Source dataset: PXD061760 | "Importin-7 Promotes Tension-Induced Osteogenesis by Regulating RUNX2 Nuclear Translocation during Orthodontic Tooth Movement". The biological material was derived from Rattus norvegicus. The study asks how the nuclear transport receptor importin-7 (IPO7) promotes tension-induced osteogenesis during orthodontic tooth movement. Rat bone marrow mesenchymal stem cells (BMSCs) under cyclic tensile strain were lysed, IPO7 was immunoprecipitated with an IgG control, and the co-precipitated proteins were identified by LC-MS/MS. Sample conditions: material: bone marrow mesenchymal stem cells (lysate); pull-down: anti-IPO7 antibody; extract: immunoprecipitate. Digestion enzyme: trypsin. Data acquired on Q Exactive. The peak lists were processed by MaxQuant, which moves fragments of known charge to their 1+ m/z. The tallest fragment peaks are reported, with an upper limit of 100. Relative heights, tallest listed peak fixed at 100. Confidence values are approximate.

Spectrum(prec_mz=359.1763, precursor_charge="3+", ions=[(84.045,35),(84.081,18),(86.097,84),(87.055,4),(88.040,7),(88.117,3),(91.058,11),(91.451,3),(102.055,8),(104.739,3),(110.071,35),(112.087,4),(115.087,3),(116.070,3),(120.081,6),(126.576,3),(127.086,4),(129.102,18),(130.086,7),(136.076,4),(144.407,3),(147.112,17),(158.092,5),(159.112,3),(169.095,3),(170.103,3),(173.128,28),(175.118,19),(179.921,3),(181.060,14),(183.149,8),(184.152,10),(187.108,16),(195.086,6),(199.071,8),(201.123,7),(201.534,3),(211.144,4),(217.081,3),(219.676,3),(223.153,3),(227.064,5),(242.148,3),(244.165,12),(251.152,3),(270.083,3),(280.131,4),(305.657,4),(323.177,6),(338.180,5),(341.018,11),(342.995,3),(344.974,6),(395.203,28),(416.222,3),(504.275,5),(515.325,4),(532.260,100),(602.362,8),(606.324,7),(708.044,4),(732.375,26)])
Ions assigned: 84.045 [E-H2O immonium] | 86.097 [L/I immonium] | 88.040 [D immonium] | 102.055 [a1] | 110.071 [H immonium] | 112.087 [R-NH3 immonium] | 136.076 [Y immonium] | 158.092 [y1-NH3] | 159.112 [internal VS-CO] | 169.095 [internal VS-H2O] | 173.128 [internal SL-CO] | 175.118 [y1] | 187.108 [internal VS] | 195.086 [internal HG] | 201.123 [internal SL] | 217.081 [a2] | 227.064 [b2-H2O] | 323.177 [y5 2+] | 338.180 [y2] | 395.203 [y3] | 416.222 [y7 2+] | 532.260 [y4] | 732.375 [y6]
Shortlist:
#1 EDVSLHGYR [99%]
Modified residues: none | Elemental formula: C46H70N14O16 | Calculated mass: 1074.5094 Da | Explained intensity: 65% | Bonds covered: 7 of 8 | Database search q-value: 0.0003 | Species: Rattus norvegicus